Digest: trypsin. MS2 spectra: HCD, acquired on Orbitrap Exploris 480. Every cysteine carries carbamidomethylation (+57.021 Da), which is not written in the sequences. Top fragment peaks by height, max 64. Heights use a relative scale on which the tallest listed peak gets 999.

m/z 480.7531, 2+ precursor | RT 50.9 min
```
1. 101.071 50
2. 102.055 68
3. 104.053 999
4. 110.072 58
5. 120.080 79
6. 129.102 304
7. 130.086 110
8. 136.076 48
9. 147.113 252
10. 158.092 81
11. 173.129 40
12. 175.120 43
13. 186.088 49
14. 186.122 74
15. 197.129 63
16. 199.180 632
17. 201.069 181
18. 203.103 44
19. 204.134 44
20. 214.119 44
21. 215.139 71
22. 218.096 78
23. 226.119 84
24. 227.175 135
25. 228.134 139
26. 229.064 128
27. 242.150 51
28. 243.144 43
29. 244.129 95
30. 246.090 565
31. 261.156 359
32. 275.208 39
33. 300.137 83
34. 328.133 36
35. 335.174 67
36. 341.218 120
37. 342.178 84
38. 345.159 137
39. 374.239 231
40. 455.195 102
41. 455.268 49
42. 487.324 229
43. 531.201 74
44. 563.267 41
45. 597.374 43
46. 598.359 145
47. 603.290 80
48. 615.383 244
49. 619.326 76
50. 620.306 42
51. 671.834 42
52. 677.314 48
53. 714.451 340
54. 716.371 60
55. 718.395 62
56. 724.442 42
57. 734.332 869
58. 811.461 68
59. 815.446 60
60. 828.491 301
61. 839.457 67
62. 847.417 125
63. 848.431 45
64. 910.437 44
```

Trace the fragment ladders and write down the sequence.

Since the precursor at m/z 480.7531 has charge 2+, its neutral mass is 959.492 Da.

Series: y; read from: C-terminus; start: water plus a proton (19.018):
y1 147.113: +128.095 = K
y2 204.134: +57.021 = G
y3 335.174: +131.040 = M
y5 563.267: +228.093 = a gap that fits D + L/I, or E + V, or M + P, or N + N (order open)
y(n) 677.314: +114.047 = tentatively N, or G + G
y(n) 734.332: +57.018 = G
y(n) 847.417: +113.085 = L/I
From the end of the y ladder to the whole peptide (MH+): 113.08 = L/I

The b ladder begins at 1.007 (a proton) and is read from the N-terminus:
b2 227.175: +226.168 = tentatively L/I + L/I
b(n) 341.218: +114.043 = tentatively N, or G + G

Given the precursor mass, the b ion at 341.218 and the y ion at 677.314 break bonds that are 57.03 apart: G
Given the precursor mass, the b ion at 341.218 and the y ion at 563.267 break bonds that are 57.02 apart: G

These steps get as far as LLGGG<gap 228.093>MGK, leaving the gaps open. L stands for leucine or isoleucine, which have the same mass.

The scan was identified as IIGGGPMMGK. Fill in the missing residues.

PM weighs 228.093, for the gap of 228.093.
Whole peptide: calculated 959.493 Da, measured 959.492.

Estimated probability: 99%
Fragment annotation: y(1)+ (147.11), y(2)+ (204.13), y(3)+ (335.17), y(5)+ (563.27), y(7)+ (677.31), y(8)+ (734.33), y(9)+ (847.42), b(2)+ (227.18), b(4)+ (341.22), y(1)-H2O+ (129.10), y(1)-NH3+ (130.09), y(2)-H2O+ (186.12), a(2)+ (199.18), internal IGG (228.13), immonium M (104.05)
Looks chimeric with: MNVQIINK, 2+, precursor 480.27. Ions: b(2)+ (246.09), y(2)+ (261.16), b(3)+ (345.16), y(3)+ (374.24), y(4)+ (487.32), y(5)+ (615.38), y(6)+ (714.45), y(7)+ (828.49)